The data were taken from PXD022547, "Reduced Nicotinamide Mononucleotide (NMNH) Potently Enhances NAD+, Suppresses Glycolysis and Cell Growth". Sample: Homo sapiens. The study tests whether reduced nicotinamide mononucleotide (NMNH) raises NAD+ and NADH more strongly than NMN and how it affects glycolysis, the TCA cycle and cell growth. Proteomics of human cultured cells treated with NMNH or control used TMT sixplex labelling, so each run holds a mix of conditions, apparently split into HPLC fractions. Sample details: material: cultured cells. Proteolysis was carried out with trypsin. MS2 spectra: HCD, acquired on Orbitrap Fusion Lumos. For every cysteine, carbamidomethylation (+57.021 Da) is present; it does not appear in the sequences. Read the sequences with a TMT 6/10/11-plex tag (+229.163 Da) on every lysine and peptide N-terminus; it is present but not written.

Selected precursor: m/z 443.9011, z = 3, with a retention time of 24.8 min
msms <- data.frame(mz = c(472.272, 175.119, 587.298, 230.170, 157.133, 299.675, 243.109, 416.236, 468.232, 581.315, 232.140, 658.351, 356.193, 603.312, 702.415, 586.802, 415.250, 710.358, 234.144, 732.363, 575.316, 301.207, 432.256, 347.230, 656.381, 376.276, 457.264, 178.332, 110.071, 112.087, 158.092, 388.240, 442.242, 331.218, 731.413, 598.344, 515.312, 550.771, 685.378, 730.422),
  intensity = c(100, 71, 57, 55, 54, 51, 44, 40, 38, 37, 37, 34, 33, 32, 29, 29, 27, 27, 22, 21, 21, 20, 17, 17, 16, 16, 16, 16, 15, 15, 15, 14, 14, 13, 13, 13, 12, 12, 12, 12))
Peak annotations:
m/z 175.119: y1 +R
m/z 331.218: y2 +R
m/z 388.240: y3 +G
m/z 598.344: y5 +LD[Dehydrated]
m/z 299.675: y5(2+)
m/z 301.207: b1 +A
m/z 415.250: b2 +N
m/z 472.272: b3 +G
m/z 603.312: b4 +M
m/z 158.092: y1-NH3
m/z 468.232: y4-NH3
m/z 581.315: y5-NH3
m/z 710.358: y6-NH3
m/z 575.316: a4
m/z 112.087: immonium R-NH3
m/z 230.170: whole tag
Rank 1: ANGMELD[Dehydrated]GRR
Match confidence: strong, 90%
Next best: nothing close
Modifications: dehydration on D7
Molecular formula: C51[13C]4H93N18[15N]O17S
Monoisotopic mass: 1328.6822 Da
Mass error: -0.6 ppm
Intensity explained: 48%
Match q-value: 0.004
Observed mass: 1328.681 Da
Stretches of unproven order: L6-D7